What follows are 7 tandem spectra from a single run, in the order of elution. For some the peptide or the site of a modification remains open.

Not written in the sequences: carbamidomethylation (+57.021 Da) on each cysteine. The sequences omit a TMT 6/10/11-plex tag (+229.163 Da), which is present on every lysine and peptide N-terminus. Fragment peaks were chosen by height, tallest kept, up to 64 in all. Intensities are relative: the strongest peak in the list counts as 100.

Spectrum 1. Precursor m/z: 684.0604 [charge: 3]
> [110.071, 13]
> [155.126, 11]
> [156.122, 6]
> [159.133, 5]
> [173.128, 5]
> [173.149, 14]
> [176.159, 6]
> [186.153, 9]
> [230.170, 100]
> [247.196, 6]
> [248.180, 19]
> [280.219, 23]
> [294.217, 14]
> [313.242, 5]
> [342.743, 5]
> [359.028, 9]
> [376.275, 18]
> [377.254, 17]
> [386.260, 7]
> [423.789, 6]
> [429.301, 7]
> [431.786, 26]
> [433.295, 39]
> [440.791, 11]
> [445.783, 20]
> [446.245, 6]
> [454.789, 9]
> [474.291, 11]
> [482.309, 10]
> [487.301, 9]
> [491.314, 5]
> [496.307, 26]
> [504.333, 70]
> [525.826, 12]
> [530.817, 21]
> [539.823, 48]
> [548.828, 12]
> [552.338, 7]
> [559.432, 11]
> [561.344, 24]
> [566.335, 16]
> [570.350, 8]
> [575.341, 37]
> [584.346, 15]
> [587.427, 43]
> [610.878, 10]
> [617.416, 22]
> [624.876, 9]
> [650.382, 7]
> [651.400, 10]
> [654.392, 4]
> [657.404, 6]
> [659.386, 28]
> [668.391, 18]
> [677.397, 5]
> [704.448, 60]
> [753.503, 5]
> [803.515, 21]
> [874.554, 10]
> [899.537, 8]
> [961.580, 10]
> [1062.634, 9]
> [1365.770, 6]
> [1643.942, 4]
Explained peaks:
mz,ion
230.170,whole tag
504.333,y3
704.448,y5
539.823,b6-H3PO4 2+
587.427,b1
433.295,y2
575.341,b7-H3PO4 2+
496.307,b5-H3PO4 2+
617.416,y4
803.515,y6
445.783,b4-H3PO4 2+
376.275,y1
668.391,b9-H3PO4 2+
377.254,b3-H3PO4 2+
294.217,b1 2+
110.071,imm H
559.432,a1
874.554,y7
651.400,precursor-H3PO4 3+
961.580,y8
1062.634,y9
624.876,b8-H3PO4 2+
1365.770,y12-H3PO4
342.743,b2 2+
753.503,b3-H3PO4
Peptide candidates:
* KPS(+79.97)HTSAVSIAGK | 0.98
Theoretical neutral mass: 2049.1592 Da
Matched intensity: 61%

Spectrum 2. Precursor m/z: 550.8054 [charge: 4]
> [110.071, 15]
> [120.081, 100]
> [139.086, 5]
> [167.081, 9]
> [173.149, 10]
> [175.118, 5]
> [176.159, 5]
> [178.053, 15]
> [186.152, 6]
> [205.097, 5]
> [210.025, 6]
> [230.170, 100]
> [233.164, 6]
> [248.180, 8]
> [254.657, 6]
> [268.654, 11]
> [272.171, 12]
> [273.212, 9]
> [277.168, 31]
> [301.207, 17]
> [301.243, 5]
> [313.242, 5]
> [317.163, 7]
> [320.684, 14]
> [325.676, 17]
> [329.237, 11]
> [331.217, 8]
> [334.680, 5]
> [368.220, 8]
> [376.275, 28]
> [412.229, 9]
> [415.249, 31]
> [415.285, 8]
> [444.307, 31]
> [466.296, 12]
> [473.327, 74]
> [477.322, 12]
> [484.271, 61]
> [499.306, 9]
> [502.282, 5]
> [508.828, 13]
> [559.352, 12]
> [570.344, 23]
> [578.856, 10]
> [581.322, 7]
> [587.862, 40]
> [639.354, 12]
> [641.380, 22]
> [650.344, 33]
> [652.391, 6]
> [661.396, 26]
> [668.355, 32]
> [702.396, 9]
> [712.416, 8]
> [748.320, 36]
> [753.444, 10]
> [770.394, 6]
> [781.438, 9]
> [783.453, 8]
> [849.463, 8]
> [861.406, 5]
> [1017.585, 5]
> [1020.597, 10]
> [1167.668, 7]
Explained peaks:
mz,ion
230.170,whole tag
120.081,imm F
473.327,y2
484.271,b3-H3PO4
587.862,y7 2+
748.320,b5-H2O
668.355,b5-H3PO4
415.249,b2
444.307,y4 2+
376.275,y1
661.396,y8 2+
641.380,internal EGKP
301.207,b1
508.828,y5 2+
559.352,y6 2+
578.856,y7-H2O 2+
273.212,a1
781.438,b6-H3PO4
415.285,internal GK
581.322,b4-H3PO4
652.391,y8-H2O 2+
861.406,b6-H2O
205.097,internal FG
Peptide candidates:
* ANS(+79.97)PSLFGTEGKPK | 0.98
Theoretical neutral mass: 2199.1909 Da
Matched intensity: 62%

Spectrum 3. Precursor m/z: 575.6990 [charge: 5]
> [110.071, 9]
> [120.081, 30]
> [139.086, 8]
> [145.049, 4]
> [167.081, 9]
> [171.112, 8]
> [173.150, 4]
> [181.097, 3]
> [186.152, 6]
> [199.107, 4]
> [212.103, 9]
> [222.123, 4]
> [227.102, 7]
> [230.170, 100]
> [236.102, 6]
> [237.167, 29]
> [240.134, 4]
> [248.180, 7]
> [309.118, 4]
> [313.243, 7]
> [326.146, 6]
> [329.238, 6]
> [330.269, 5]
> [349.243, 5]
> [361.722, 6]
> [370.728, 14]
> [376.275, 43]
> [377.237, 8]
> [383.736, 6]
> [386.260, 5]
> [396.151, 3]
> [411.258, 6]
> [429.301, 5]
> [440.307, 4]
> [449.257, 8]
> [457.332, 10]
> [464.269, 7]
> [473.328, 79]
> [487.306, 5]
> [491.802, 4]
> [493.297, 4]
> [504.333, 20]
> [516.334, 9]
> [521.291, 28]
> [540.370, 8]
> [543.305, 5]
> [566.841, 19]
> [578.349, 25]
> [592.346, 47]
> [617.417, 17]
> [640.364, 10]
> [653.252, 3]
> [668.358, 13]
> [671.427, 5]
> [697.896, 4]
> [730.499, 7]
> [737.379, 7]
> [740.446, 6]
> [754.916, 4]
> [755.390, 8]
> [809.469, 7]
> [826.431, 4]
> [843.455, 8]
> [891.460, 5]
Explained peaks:
mz,ion
230.170,whole tag
473.328,y2
592.346,b7 2+
376.275,y1
120.081,imm F
237.167,y2 2+
521.291,b3
370.728,y5-H3PO4 2+
668.358,b4
640.364,a4
212.103,internal PN
516.334,internal SAK
755.390,b5
377.237,b1
171.112,internal PT-CO
737.379,b5-H2O
464.269,b2
326.146,internal PNN
740.446,y5-H3PO4
671.427,y4
429.301,internal AK
349.243,a1
891.460,b13 2+
199.107,internal PT
697.896,b9 2+
493.297,a3
754.916,b10 2+
826.431,b6
181.097,internal PT-H2O
Peptide candidates:
* FSGFSAKPNNSGEAPSS(+79.97)PTPK | 0.98
Theoretical neutral mass: 2873.4569 Da
Matched intensity: 66%

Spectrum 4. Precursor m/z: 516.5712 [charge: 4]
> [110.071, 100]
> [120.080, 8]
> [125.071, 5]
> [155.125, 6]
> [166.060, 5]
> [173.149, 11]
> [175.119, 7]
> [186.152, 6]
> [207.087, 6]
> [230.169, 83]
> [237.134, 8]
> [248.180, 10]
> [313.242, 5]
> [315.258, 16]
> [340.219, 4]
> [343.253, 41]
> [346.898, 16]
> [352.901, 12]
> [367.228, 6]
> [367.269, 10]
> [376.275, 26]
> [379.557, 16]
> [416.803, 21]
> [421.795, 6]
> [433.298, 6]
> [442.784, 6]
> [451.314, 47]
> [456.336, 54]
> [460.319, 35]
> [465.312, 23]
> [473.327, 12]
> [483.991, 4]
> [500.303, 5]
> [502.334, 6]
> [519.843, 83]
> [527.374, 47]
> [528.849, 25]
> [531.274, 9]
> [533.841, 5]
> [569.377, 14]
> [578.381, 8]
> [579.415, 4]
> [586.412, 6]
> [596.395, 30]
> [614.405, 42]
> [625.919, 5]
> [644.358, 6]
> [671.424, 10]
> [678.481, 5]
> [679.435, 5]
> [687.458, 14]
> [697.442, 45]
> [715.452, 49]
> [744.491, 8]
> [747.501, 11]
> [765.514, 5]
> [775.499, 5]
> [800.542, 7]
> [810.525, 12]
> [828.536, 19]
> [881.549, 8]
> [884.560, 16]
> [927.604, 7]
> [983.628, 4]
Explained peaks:
mz,ion
110.071,imm H
230.169,whole tag
519.843,y5-H3PO4 2+
456.336,b2
715.452,b5
451.314,y4-H3PO4 2+
527.374,b3
697.442,b5-H2O
614.405,b4
343.253,b1
596.395,b4-H2O
376.275,y1
416.803,y3 2+
828.536,b6
379.557,y5 3+
315.258,a1
569.377,y6-H3PO4 2+
687.458,a5
810.525,b6-H2O
367.269,y2 2+
237.134,internal VH
927.604,b7
800.542,a6
586.412,a4
625.919,y7-H3PO4 2+
500.303,y4 2+
Peptide candidates:
* LLASTLVHS(+79.97)VKK | 0.99
Theoretical neutral mass: 2062.2524 Da
Matched intensity: 71%

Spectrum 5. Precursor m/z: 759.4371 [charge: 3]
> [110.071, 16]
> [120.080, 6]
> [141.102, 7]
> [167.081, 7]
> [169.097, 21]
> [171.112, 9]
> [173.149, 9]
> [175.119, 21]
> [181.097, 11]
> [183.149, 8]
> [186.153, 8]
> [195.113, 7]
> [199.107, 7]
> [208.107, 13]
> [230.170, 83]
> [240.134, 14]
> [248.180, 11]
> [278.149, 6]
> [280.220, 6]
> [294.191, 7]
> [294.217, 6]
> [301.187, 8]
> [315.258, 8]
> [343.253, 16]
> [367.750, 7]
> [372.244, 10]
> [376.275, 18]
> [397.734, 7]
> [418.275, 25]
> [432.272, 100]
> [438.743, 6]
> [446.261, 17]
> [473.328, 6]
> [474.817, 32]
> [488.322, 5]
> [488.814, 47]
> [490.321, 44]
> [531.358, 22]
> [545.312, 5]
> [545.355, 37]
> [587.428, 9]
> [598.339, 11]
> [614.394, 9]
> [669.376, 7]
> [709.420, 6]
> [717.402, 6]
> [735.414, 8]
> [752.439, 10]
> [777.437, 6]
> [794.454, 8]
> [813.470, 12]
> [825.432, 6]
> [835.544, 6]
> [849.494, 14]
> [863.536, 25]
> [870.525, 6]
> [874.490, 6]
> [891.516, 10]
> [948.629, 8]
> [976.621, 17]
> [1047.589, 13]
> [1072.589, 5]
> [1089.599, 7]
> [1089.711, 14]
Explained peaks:
mz,ion
432.272,b3 2+
230.170,whole tag
488.814,b4 2+
545.355,b5 2+
863.536,b3
175.119,y1
446.261,y8-H3PO4 2+
976.621,b4
1089.711,b5
891.516,y8-H3PO4
587.428,b1
794.454,y7-H3PO4
948.629,a4
397.734,y7-H3PO4 2+
367.750,b2 2+
120.080,imm F
835.544,a3
294.217,b1 2+
545.312,y10-H3PO4 2+
Peptide candidates:
* KFELLPTPPLSPS(+79.97)RR | 0.65
* KFELLPTPPLS(+79.97)PSRR | 0.35

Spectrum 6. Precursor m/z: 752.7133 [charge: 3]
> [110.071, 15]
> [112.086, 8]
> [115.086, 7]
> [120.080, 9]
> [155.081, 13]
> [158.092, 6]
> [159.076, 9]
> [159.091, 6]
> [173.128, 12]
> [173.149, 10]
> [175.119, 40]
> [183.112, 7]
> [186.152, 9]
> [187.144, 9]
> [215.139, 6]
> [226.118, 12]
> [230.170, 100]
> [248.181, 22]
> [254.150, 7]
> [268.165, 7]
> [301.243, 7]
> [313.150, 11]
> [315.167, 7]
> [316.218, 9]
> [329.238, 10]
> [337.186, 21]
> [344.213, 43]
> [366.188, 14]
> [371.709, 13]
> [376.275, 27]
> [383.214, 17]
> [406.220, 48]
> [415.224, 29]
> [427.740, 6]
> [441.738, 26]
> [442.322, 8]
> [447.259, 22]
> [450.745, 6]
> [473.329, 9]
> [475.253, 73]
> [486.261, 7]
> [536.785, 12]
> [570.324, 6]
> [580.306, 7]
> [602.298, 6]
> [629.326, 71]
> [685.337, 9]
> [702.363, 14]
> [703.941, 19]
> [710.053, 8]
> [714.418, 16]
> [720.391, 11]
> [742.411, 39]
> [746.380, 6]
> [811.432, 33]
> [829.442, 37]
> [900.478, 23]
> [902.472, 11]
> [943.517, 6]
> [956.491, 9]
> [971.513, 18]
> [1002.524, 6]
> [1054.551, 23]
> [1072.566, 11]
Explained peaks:
mz,ion
230.170,whole tag
475.253,b2
629.326,b4
344.213,b1
175.119,y1
742.411,b5
829.442,b6
811.432,b6-H2O
900.478,b7
1054.551,b9-H2O
447.259,a2
971.513,b8
714.418,a5
702.363,y7-H3PO4
155.081,internal PG
902.472,y9-H3PO4
1072.566,b9
159.076,internal SA
187.144,internal TL-CO
316.218,a1
112.086,imm R-NH3
268.165,internal PGL
315.167,internal SLGG
943.517,a8
158.092,y1-NH3
215.139,internal TL
Peptide candidates:
* NMPGLSAATLASLGGTS(+79.97)SRR | 0.35
* NMPGLSAATLASLGGTSS(+79.97)RR | 0.25
* NMPGLSAATLASLGGT(+79.97)SSRR | 0.25

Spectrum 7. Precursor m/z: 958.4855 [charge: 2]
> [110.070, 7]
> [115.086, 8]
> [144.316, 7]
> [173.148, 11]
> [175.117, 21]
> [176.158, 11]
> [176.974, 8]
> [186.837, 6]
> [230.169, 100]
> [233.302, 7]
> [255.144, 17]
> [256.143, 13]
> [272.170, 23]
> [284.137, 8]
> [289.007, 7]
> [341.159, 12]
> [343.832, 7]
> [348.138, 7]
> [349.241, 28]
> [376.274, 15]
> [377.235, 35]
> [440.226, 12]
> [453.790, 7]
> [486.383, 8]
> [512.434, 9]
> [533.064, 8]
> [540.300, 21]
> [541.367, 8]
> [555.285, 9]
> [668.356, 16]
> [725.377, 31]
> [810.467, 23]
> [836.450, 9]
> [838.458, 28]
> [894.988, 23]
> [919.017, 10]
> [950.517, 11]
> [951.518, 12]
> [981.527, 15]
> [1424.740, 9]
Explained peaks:
mz,ion
230.169,whole tag
377.235,b1
725.377,b4
838.458,b5
349.241,a1
810.467,a5
272.170,y2
175.117,y1
540.300,b2
255.144,y2-NH3
668.356,b3
440.226,internal PWGV
341.159,internal PWG
Peptide candidates:
* FYQGLPWGVS(+79.97)SLPR | 0.60
* FYQGLPWGVSS(+79.97)LPR | 0.40

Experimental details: organism=Homo sapiens. Digestion enzyme: trypsin. The spectra were recorded on Q Exactive.